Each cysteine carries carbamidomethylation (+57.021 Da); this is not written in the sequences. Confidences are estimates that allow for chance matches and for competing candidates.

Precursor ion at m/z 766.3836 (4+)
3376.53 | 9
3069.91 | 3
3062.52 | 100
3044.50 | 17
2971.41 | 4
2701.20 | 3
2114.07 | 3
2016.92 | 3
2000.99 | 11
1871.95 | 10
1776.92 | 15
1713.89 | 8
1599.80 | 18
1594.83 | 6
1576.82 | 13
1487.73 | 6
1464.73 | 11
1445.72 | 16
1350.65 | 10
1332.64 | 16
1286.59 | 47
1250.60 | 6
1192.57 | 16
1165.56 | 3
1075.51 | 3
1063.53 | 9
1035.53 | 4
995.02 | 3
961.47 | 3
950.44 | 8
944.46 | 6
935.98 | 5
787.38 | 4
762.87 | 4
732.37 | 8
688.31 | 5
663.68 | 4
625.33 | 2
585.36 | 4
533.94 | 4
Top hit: ALNDHHVYLEGTLLK[Lactyl]PNMVTAGHACTK (40%)
Neutral mass: 3061.505 Da
What each peak is: y9 (944.46), y10 (1075.51), y12 (1286.59), y14 (1599.80), y14(3+) (533.94), y17(2+) (935.98), b6 (688.31), b7 (787.38), b8 (950.44), b9 (1063.53), b10 (1192.57), b12 (1350.65), b13(2+) (732.37), b14 (1576.82), b15 (1776.92), b16(3+) (625.33), y26-NH3(2+) (1487.73), b12-H2O (1332.64), b13-H2O (1445.72), a9 (1035.53), precursor (3062.52)

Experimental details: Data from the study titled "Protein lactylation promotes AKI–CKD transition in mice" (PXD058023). Species sampled: Mus musculus. The sample: material: kidney. Protein cleavage by trypsin. Data were collected on timsTOF Pro. Note that fragments of known charge are reported as if singly charged.